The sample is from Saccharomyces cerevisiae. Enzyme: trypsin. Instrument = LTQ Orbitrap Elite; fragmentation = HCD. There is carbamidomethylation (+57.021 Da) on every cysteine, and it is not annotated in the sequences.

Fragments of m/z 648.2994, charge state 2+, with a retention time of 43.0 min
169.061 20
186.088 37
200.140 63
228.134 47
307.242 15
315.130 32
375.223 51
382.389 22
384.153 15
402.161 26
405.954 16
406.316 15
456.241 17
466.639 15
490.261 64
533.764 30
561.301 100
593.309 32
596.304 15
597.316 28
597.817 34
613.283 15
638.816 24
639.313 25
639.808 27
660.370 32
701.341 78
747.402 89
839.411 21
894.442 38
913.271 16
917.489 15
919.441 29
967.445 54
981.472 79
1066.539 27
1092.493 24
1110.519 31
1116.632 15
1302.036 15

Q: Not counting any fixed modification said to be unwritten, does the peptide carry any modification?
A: Yes. On the peptide: oxidation on M5 and succinylation on K10.

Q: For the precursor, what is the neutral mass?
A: The neutral mass is 1294.584 Da, from (m/z − 1.00728) × 2.

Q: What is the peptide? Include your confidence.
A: ANESM[Oxidation]SVASK[Succinyl]R (firm, 99%)

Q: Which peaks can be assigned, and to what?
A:
b2-NH3	169.061
b2	186.088
b3	315.130
b4-H2O	384.153
b4	402.161
y3	490.261
y4	561.301
y5	660.370
y6	747.402
y7	894.442
y8	981.472
y9-H2O	1092.493
y9	1110.519

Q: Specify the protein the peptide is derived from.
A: Mitochondrial phosphate carrier protein 2 (PIC2, P40035), residues 245 to 255.

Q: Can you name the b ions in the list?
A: b2, b3 and b4.

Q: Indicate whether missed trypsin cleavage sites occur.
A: No, none.